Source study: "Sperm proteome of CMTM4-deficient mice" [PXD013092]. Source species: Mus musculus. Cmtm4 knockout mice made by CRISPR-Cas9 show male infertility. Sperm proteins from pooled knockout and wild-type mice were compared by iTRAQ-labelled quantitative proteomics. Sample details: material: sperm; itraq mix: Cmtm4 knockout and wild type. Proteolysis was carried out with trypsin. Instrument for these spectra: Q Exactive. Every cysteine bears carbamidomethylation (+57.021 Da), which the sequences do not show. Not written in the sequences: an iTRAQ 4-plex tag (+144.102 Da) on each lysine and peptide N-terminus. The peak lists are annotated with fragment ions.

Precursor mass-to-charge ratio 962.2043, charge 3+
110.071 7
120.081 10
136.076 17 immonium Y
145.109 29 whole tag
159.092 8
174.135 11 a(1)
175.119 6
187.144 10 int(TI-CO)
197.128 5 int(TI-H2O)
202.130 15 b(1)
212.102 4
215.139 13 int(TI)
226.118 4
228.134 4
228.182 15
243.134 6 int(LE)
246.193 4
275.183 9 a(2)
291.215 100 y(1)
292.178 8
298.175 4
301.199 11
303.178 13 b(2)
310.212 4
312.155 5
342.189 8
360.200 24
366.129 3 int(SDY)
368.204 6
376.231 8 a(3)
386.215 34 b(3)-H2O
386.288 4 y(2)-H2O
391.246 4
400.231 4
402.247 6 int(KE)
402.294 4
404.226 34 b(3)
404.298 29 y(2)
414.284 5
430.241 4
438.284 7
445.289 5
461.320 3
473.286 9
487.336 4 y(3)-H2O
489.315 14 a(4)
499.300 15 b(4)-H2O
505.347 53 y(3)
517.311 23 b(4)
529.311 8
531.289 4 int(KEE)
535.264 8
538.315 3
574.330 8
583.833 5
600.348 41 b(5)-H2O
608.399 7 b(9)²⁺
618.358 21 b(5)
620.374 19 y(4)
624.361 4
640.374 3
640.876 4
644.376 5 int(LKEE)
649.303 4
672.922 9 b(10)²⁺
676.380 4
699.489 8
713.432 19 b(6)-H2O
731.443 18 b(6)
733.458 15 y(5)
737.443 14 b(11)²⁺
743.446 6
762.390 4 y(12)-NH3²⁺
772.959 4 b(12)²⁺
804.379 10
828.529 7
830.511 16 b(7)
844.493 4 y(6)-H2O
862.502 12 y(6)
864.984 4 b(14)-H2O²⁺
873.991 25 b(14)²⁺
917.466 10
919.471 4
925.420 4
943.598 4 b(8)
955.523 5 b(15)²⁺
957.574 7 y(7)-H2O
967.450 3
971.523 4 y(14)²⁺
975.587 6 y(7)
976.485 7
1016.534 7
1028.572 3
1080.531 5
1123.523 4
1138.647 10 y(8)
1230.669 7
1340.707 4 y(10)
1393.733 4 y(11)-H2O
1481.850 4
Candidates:
1. GTTITLVLKEEASDYLELDTIK [confident, 99%]
Molecular formula: C121[13C]9H218N27[15N]3O42
Precursor mass error: -5.1 ppm
Protein's organism: Mus musculus